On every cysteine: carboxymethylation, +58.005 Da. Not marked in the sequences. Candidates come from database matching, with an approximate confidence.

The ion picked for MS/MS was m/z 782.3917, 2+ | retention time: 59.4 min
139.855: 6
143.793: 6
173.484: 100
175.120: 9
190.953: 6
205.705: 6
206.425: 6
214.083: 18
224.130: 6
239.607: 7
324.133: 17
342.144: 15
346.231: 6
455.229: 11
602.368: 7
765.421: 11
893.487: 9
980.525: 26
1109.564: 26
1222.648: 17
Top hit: (fo)-NAQLESQYNSLLR
Confidence in the match: 85%
Also possible: something else (confidence 15%)
Modified residues: formylation on the N-terminus; Formula: C66H106N20O24; Theoretical neutral mass: 1562.7689 Da; Explained intensity: 52%; Taxon: Mytilus edulis; Observed mass: 1562.769 Da; Order taken from the database: N1-A2, N9-L12
Matched peaks:
- y1, 175.120
- y5, 602.368
- y6, 765.421
- y7, 893.487
- y8, 980.525
- y9, 1109.564
- y10, 1222.648
- b2, 214.083
- b3, 342.144
- b4, 455.229
- b3-18, 324.133

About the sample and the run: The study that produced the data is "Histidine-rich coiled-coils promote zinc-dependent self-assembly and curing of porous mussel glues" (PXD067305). Source organism: Mytilus edulis. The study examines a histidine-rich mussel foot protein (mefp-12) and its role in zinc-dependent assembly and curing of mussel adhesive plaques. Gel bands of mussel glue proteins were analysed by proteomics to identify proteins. Protein digestion was performed with trypsin. MS instrument: Orbitrap Fusion.